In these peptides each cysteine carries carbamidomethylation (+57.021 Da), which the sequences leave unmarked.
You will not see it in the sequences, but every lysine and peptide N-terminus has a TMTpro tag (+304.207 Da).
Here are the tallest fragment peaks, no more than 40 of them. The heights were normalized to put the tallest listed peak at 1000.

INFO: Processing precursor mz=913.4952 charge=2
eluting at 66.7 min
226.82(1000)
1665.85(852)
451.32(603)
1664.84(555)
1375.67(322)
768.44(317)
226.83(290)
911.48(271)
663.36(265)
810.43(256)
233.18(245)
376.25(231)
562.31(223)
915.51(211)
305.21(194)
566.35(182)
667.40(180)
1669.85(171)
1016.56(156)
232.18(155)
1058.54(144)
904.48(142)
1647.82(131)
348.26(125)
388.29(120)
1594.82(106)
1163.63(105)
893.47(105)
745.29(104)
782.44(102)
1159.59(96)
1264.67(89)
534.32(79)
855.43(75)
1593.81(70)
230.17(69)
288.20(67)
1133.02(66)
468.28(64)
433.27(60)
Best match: AGQ[+0.9840]TFTFTTDK
ID confidence: 0.99
PTMs: deamidation on Q3 | Theoretical neutral mass: 1824.9755 Da | Share of listed intensity explained: 52% | Cleavages seen: 10 of 10 | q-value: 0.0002 | Measured neutral mass: 1824.976 Da
What each peak is:
y1+ +K	451.32
y2+ +D	566.35
y3+ +T	667.40
y4+ +T	768.44
y5+ +F	915.51
y6+ +T	1016.56
y7+ +F	1163.63
y8+ +T	1264.67
b1+ +A	376.25
b2+ +G	433.27
b3+ +Q[+0.9840]	562.31
b4+ +T	663.36
b5+ +F	810.43
b6+ +T	911.48
b7+ +F	1058.54
b8+ +T	1159.59
b10+ +TD	1375.67
b6-H2O+	893.47
a1+	348.26
a3+	534.32
a5+	782.44
p-H2O++	904.48
cleaved tag	305.21

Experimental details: Protein cleavage by trypsin. Which instrument? Orbitrap Fusion Lumos.